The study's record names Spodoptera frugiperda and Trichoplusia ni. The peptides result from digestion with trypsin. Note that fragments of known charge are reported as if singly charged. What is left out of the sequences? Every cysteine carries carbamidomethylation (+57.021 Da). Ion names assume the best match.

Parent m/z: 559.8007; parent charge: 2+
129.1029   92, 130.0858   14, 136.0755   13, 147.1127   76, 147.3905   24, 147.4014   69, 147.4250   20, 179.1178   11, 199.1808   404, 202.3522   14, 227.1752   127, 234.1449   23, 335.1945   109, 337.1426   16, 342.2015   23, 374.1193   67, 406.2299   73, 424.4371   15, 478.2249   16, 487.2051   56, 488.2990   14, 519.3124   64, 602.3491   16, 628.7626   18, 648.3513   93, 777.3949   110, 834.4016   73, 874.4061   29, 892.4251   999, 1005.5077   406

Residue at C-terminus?
Lysine (K)

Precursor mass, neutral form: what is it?
With 1.00728 as the proton mass, (m/z − 1.00728) × 2 = 1117.587 Da.

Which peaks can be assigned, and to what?
- 147.1127: y(1)
- 234.1449: y(2)
- 335.1945: y(3)
- 406.2299: y(4)
- 519.3124: y(5)
- 648.3513: y(6)
- 777.3949: y(7)
- 892.4251: y(8)
- 1005.5077: y(9)
- 227.1752: b(2)
- 342.2015: b(3)
- 129.1029: y(1)-H2O
- 130.0858: y(1)-NH3
- 874.4061: y(8)-H2O
- 199.1808: a(2)
- 374.1193: int DEE
- 487.2051: int LDEE

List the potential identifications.
ILDEELATSK (0.99)

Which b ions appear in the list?
b2 and b3.

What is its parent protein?
Monoacylglycerol lipase ABHD12-like isoform X2 (LOC113505513, A0A7E5WV74, Trichoplusia ni), residues 124 to 133.